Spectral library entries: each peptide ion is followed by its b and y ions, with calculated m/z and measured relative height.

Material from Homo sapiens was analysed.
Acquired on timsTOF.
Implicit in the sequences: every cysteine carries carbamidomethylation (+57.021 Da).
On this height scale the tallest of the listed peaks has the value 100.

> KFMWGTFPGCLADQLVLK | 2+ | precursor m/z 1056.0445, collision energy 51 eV
<pre>
1) 407.211(91) = b3+
2) 600.408(96) = y5+
3) 715.435(49) = y6+
4) 751.360(100) = b6+
5) 898.428(62) = b7+
6) 1212.533(61) = b10+
7) 1213.661(57) = y11+
8) 1325.617(56) = b11+
</pre>

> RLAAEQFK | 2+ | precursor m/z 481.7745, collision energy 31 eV
<pre>
1) 294.181(15) = y2+
2) 341.230(39) = b3+
3) 412.267(77) = b4+
4) 541.309(100) = b5+
5) 551.282(22) = y4+
6) 622.320(37) = y5+
7) 669.368(58) = b6+
8) 806.441(21) = y7+
9) 816.436(33) = b7+
</pre>

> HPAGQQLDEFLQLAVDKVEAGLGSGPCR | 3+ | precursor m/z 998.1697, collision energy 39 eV
<pre>
1) 235.119(27) = b2+
2) 489.224(66) = y4+
3) 633.277(40) = y6+
4) 803.383(45) = y8+
5) 874.420(32) = y9+
6) 1003.463(100) = y10+
7) 1060.045(25) = b19++
</pre>

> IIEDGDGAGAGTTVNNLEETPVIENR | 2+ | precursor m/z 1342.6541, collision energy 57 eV
<pre>
1) 418.204(48) = y3+
2) 531.289(100) = y4+
3) 643.293(39) = b6+
4) 700.315(35) = b7+
5) 727.410(68) = y6+
6) 771.352(52) = b8+
7) 828.373(45) = b9+
8) 828.457(66) = y7+
9) 899.411(38) = b10+
10) 956.432(29) = b11+
11) 957.500(23) = y8+
12) 1057.480(80) = b12+
13) 1086.543(61) = y9+
14) 1199.627(26) = y10+
15) 1257.596(65) = b14+
16) 1427.713(22) = y12+
</pre>

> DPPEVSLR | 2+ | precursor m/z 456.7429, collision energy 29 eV
<pre>
1) 375.235(39) = y3+
2) 474.303(43) = y4+
3) 603.346(48) = y5+
4) 625.283(26) = b6+
5) 700.399(100) = y6+
</pre>

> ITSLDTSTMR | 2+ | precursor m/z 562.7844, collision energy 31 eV
<pre>
1) 215.139(100) = b2+
2) 530.282(89) = b5+
3) 595.287(74) = y5+
4) 710.314(28) = y6+
5) 823.398(12) = y7+
6) 910.430(81) = y8+
7) 1011.478(70) = y9+
</pre>

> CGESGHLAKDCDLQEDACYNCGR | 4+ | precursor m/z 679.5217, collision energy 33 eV
<pre>
1) 347.102(69) = b3+
2) 371.153(60) = b7++
3) 392.171(91) = y3+
4) 506.214(99) = y4+
5) 665.761(68) = b12++
6) 669.277(100) = y5+
7) 722.303(46) = b13++
8) 741.298(37) = b7+
9) 786.333(65) = b14++
10) 812.336(55) = b8+
11) 829.308(84) = y6+
12) 850.854(36) = b15++
13) 900.345(39) = y7+
14) 908.367(62) = b16++
15) 943.886(24) = b17++
16) 1015.372(94) = y8+
17) 1023.901(7) = b18++
18) 1055.458(31) = b10+
19) 1144.415(56) = y9+
20) 1272.473(18) = y10+
</pre>

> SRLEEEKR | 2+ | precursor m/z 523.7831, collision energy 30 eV
<pre>
1) 303.214(56) = y2+
2) 561.299(100) = y4+
3) 690.342(19) = y5+
4) 744.352(77) = b6+
5) 803.426(79) = y6+
6) 872.447(73) = b7+
7) 959.527(16) = y7+
</pre>

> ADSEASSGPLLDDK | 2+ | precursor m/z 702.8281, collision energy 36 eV
<pre>
1) 377.167(84) = y3+
2) 603.335(64) = y5+
3) 757.409(100) = y7+
4) 844.441(35) = y8+
5) 915.405(44) = b10+
6) 931.473(35) = y9+
7) 1002.510(47) = y10+
</pre>

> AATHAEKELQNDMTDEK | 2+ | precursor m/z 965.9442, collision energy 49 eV
<pre>
1) 381.188(100) = b4+
2) 391.182(52) = y3+
3) 452.225(56) = b5+
4) 581.268(58) = b6+
5) 623.271(57) = y5+
6) 709.363(48) = b7+
7) 951.489(10) = b9+
8) 980.399(47) = y8+
9) 1439.658(11) = b13+
</pre>

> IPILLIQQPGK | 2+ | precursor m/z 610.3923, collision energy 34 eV
<pre>
1) 211.144(75) = b2+
2) 301.187(47) = y3+
3) 324.228(48) = b3+
4) 429.246(43) = y4+
5) 437.312(31) = b4+
6) 550.396(95) = b5+
7) 557.304(98) = y5+
8) 663.480(75) = b6+
9) 670.388(70) = y6+
10) 783.472(96) = y7+
11) 791.539(75) = b7+
12) 896.556(100) = y8+
13) 919.598(38) = b8+
14) 1009.640(70) = y9+
15) 1106.693(32) = y10+
</pre>